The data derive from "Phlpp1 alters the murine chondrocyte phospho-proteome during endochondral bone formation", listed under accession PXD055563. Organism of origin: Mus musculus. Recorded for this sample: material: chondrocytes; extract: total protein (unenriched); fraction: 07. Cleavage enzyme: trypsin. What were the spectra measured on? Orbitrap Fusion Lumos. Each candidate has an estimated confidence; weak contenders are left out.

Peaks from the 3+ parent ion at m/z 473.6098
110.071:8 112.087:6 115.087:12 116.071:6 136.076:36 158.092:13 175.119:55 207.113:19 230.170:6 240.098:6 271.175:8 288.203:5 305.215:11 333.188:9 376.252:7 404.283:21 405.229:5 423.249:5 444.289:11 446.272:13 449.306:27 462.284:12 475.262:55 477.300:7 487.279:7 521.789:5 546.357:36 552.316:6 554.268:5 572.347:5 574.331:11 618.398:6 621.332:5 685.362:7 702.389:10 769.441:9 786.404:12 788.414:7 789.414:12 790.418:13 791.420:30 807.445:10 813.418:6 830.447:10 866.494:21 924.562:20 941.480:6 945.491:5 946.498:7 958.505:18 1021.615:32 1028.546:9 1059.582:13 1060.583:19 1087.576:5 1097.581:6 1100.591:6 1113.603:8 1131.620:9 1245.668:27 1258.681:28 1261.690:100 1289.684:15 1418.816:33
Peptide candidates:
1. (+304.21)-RQQQQSALR 99%
Formula: C52[13C]7H104N20[15N]2O18
Monoisotopic mass: 1417.8074 Da
Precursor mass error: +0.1 ppm
Matched intensity: 28%
Cleavages seen: 8 of 8
Protein match: Myosin-14 (Myh14, Q6URW6)
Location: 830-838
Taxon: Mus musculus
Observed mass: 1417.808 Da
Interpreted peaks:
m/z 112.087: Imm-R-NH3
m/z 158.092: y1-NH3
m/z 175.119: y1
m/z 271.175: y2-NH3
m/z 288.203: y2
m/z 305.215: tag ion
m/z 423.249: b4(2+)
m/z 446.272: y4
m/z 487.279: b5(2+)
m/z 521.789: b6-H2O(2+)
m/z 572.347: b2-NH3
m/z 574.331: y5
m/z 685.362: y6-NH3
m/z 702.389: y6
m/z 813.418: y7-NH3
m/z 830.447: y7
m/z 941.480: y8-NH3
m/z 958.505: y8
m/z 1060.583: b6
m/z 1113.603: b7-H2O
m/z 1131.620: b7
m/z 1418.816: p